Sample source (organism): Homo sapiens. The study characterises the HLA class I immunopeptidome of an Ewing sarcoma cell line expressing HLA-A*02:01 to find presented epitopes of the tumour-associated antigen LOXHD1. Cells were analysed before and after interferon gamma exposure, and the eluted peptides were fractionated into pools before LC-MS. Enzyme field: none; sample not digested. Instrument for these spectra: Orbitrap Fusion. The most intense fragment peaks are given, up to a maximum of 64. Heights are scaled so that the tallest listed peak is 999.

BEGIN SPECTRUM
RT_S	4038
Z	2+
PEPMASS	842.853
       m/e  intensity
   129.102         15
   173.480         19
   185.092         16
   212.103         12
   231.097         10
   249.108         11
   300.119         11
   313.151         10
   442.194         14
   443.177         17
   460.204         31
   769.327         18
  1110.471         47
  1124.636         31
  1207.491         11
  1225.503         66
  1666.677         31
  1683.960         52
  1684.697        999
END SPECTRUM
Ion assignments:
185.092 → a(2)
231.097 → y(2)-18
249.108 → y(2)
300.119 → b(3)
442.194 → y(4)-18
443.177 → y(4)-17
460.204 → y(4)
769.327 → b(14)(2+)
1110.471 → b(10)
1207.491 → b(11)-18
1225.503 → b(11)
1684.697 → precursor
First choice: DPSDDTKGFFDPNTE, highly likely, 90%
Chemical formula: C72H101N17O30; Calculated monoisotopic mass: 1683.6900 Da; Intensity explained: 88%